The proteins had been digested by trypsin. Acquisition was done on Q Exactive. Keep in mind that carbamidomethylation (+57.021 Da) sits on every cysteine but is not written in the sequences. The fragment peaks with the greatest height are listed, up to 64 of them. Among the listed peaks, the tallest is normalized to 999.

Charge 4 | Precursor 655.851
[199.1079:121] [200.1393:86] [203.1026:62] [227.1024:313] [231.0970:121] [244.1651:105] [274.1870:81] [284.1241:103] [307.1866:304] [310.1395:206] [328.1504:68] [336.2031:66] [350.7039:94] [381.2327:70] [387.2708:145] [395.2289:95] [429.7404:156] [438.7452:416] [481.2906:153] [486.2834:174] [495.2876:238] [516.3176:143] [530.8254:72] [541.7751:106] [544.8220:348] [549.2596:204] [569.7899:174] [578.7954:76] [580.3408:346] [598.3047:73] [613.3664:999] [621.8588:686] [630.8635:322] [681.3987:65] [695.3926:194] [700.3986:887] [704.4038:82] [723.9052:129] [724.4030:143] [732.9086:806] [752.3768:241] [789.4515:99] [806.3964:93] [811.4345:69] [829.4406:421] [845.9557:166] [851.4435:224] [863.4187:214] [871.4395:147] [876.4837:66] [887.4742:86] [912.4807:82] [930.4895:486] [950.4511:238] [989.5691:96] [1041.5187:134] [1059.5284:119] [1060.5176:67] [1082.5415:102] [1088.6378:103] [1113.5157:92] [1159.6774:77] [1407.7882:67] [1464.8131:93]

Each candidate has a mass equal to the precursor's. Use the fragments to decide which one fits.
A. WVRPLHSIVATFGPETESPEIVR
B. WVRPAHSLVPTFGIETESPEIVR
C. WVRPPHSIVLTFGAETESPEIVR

Answer: A
A count of matched b and y ions gives 27 for A, 11 for B and 11 for C.

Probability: 0.99
Ions assigned: 274.19 -> y2, 387.27 -> y3, 516.32 -> y4, 613.37 -> y5, 307.19 -> y5++, 700.40 -> y6, 350.70 -> y6++, 829.44 -> y7, 930.49 -> y8, 1059.53 -> y9, 578.80 -> y10++, 789.45 -> b6, 395.23 -> b6++, 876.48 -> b7, 438.75 -> b7++, 989.57 -> b8, 495.29 -> b8++, 1088.64 -> b9, 544.82 -> b9++, 1159.68 -> b10, 580.34 -> b10++, 630.86 -> b11++, 1407.79 -> b12, 704.40 -> b12++, 1464.81 -> b13, 732.91 -> b13++, 845.96 -> b15++, 811.43 -> y7-H2O, 912.48 -> y8-H2O, 1041.52 -> y9-H2O, 569.79 -> y10-H2O++, 598.30 -> y11-H2O++, 429.74 -> b7-H2O++, 486.28 -> b8-H2O++, 621.86 -> b11-H2O++, 695.39 -> b12-H2O++, 723.91 -> b13-H2O++, 887.47 -> b16-H2O++, 199.11 -> int. PE-CO, 203.10 -> int. ET-CO, 227.10 -> int. PE, 231.10 -> int. ET, 284.12 -> int. GPE, 310.14 -> int. PET-H2O, 328.15 -> int. PET, 724.40 -> b13-H2O++ isotope